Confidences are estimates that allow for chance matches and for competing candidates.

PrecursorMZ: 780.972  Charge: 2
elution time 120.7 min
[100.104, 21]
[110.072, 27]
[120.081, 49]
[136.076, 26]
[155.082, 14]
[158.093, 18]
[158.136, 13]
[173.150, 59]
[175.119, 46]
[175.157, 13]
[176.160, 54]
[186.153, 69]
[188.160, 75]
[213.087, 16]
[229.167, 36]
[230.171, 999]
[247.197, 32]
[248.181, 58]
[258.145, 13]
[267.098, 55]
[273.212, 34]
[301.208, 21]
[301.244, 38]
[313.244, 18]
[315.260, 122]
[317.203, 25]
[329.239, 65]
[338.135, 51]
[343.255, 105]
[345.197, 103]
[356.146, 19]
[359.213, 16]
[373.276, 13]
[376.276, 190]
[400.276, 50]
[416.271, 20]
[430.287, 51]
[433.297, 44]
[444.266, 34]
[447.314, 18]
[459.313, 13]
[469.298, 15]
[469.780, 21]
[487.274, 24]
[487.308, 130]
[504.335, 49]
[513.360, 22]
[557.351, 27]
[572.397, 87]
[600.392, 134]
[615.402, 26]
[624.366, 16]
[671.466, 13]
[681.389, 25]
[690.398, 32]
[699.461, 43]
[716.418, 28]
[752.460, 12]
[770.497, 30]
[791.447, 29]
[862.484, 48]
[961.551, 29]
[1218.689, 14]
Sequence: (+229.16)-ISGLVATGEQK(+229.16)
Match confidence: very strong, 99%
Modified residues: a TMT 6/10/11-plex tag on the N-terminus and a TMT 6/10/11-plex tag on K11 | Elemental formula: C63[13C]8H123N15[15N]2O21 | Explained intensity: 60% | Bonds covered: 9 of 10 | Organism: Emiliania huxleyi | Peptide ends: one end was not made by the enzyme
Labelled peaks: y1 376.276 | y2 504.335 | y4 690.398 | y5 791.447 | y6 862.484 | y7 961.551 | y10 1218.689 | b1 343.255 | b2 430.287 | b3 487.308 | b4 600.392 | b5 699.461 | b6 770.497 | b3-H2O 469.298 | a1 315.260 | a3 459.313 | a4 572.397 | a5 671.466 | SGL internal 258.145 | cleaved tag 230.171

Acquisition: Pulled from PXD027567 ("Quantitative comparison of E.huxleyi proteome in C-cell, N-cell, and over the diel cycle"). This sample is of Emiliania huxleyi origin. The protein sample was treated with trypsin for digestion. Data were collected with HCD fragmentation on Q Exactive HF.